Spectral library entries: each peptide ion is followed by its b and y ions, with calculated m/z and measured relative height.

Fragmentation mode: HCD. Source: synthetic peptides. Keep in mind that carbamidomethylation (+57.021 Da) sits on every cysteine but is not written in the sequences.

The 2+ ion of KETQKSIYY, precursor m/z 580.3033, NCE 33
182.081 527 y1
258.145 146 b2
308.177 11 b5²⁺
345.145 999 y2
351.693 67 b6²⁺
359.193 79 b3
408.235 101 b7²⁺
487.251 168 b4
489.766 146 b8²⁺
615.346 348 b5
673.356 157 y5
702.378 168 b6
801.414 34 y6
815.462 404 b7
902.462 168 y7
978.525 157 b8
1031.504 101 y8

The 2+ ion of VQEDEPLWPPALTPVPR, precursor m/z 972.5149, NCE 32
228.134 110 b2
272.172 40 y2
357.177 30 b3
468.293 70 y4
472.204 40 b4
474.287 60 y9²⁺
569.341 40 y5
601.246 40 b5
682.425 20 y6
698.299 10 b6
811.383 30 b7
850.515 70 y8
947.567 999 y9
997.463 50 b8
1133.647 100 y10
1246.731 20 y11
1343.783 190 y12
1472.826 10 y13
1587.853 20 y14
1716.896 20 y15

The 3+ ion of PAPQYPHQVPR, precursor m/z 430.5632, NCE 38
169.097 220 b2
175.119 200 y1
272.172 260 y2
318.682 250 y5²⁺
367.209 160 y6²⁺
371.240 130 y3
499.299 310 y4
561.296 20 y9²⁺
636.358 210 y5
733.410 999 y6
896.474 330 y7
1024.532 100 y8

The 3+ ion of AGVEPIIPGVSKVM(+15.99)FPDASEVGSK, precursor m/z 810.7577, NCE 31
129.066 20 b2
147.113 50 y1
228.134 310 b3
234.145 60 y2
291.166 180 y3
357.177 170 b4
390.235 140 y4
445.217 10 y9²⁺
454.230 30 b5
519.277 40 y5
567.314 70 b6
606.309 40 y6
677.346 130 y7
680.398 70 b7
705.850 30 y13²⁺
749.366 80 y14²⁺
792.373 40 y8
798.901 10 y15²⁺
827.411 50 y16²⁺
875.938 999 y17²⁺
889.426 280 y9
932.480 160 y18²⁺
989.022 10 y19²⁺
1036.495 130 y10
1037.548 160 y20²⁺
1070.553 20 b21²⁺
1183.530 90 y11
1282.598 80 y12
1410.693 20 y13
1497.725 30 y14
1750.868 50 y17

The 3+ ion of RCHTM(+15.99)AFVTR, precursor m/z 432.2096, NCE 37
175.119 759 y1
227.603 579 b3²⁺
276.167 400 y2
278.126 470 b4²⁺
317.139 350 b2
351.644 270 b5²⁺
375.235 639 y3
387.163 120 b6²⁺
454.198 939 b3
522.303 759 y4
555.246 90 b4
593.341 999 y5

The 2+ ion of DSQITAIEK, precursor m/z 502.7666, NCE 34
147.113 460 y1
203.066 230 b2
276.155 929 y2
281.166 40 y5²⁺
331.125 160 b3
389.239 559 y3
444.209 10 b4
460.277 340 y4
561.324 999 y5
674.408 759 y6
802.467 160 y7

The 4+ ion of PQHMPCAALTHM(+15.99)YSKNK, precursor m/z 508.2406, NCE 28
147.113 312 y1
226.119 250 b2
247.613 125 b4²⁺
261.156 187 y2
363.178 999 b3
376.154 437 b6²⁺
393.694 187 y6²⁺
411.673 250 b7²⁺
415.527 187 b11³⁺
447.191 250 b8²⁺
462.224 187 y7²⁺
464.539 62 b12³⁺
494.218 624 b4
503.733 624 b9²⁺
512.748 250 y8²⁺
512.915 999 y13³⁺
569.290 437 y9²⁺
604.808 687 y10²⁺
639.346 375 y5
640.327 812 y11²⁺
720.342 375 y12²⁺
768.869 562 y13²⁺
786.381 250 y6

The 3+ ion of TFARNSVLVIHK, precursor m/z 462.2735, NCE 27
147.113 90 y1
249.123 130 b2
284.172 290 y2
305.208 170 y5²⁺
339.172 110 b6²⁺
354.742 20 y6²⁺
388.706 30 b7²⁺
397.256 150 y3
476.262 30 b4
496.324 330 y4
533.330 30 y9²⁺
568.849 999 y10²⁺
590.305 20 b5
609.408 669 y5
642.383 360 y11²⁺
677.337 430 b6
708.477 60 y6
776.405 270 b7
889.489 80 b8

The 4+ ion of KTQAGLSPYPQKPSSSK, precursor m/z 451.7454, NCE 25
147.113 30 y1
215.126 20 b4²⁺
230.150 10 b2
234.145 10 y2
243.637 30 b5²⁺
253.134 30 y5²⁺
286.828 30 y8³⁺
300.179 20 b6²⁺
341.182 20 y9³⁺
343.695 160 b7²⁺
358.208 50 b3
373.533 350 y10³⁺
392.222 40 b8²⁺
402.544 140 y11³⁺
429.246 40 b4
429.738 999 y8²⁺
486.267 340 b5
505.262 150 y5
511.269 210 y9²⁺
559.796 709 y10²⁺
599.351 410 b6
603.312 390 y11²⁺
633.357 60 y6
659.854 40 y12²⁺
686.383 170 b7
688.364 30 y13²⁺
761.415 30 y7
858.468 340 y8
1021.531 20 y9

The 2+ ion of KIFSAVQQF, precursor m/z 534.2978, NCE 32
166.086 729 y1
242.186 60 b2
294.145 270 y2
323.700 70 b6²⁺
387.729 50 b7²⁺
389.255 150 b3
422.203 50 y3
451.758 20 b8²⁺
476.287 60 b4
547.324 849 b5
646.392 999 b6
774.451 450 b7
902.509 150 b8

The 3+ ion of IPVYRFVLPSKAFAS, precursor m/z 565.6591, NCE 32
106.050 80 y1
177.087 70 y2
211.144 140 b2
310.213 10 b3
324.155 30 y3
354.190 480 y7²⁺
388.726 70 b6²⁺
395.193 20 y4
410.732 60 y8²⁺
438.261 500 b7²⁺
460.266 30 y9²⁺
494.803 10 b8²⁺
523.287 100 y5
610.320 130 y6
611.851 30 y11²⁺
629.377 20 b5
686.411 20 b12²⁺
693.382 370 y12²⁺
707.372 999 y7
742.917 470 y13²⁺
776.445 20 b6
791.443 689 y14²⁺
820.456 100 y8
875.514 899 b7
988.598 90 b8

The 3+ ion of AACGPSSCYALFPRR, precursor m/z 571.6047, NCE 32
143.081 80 b2
175.119 60 y1
303.112 60 b3
428.273 30 y3
461.767 20 y7²⁺
541.782 70 y8²⁺
575.341 10 y4
585.298 110 y9²⁺
628.814 140 y10²⁺
677.340 649 y11²⁺
705.851 999 y12²⁺
785.866 410 y13²⁺
821.385 30 y14²⁺

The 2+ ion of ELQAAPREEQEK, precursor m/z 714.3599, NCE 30
147.113 270 y1
243.134 90 b2
371.193 300 b3
442.230 140 b4
593.297 799 y10²⁺
649.839 400 y11²⁺
915.453 999 y7
986.490 679 y8
1024.506 240 b9
1057.527 629 y9
1152.564 150 b10
1185.586 410 y10
1281.607 340 b11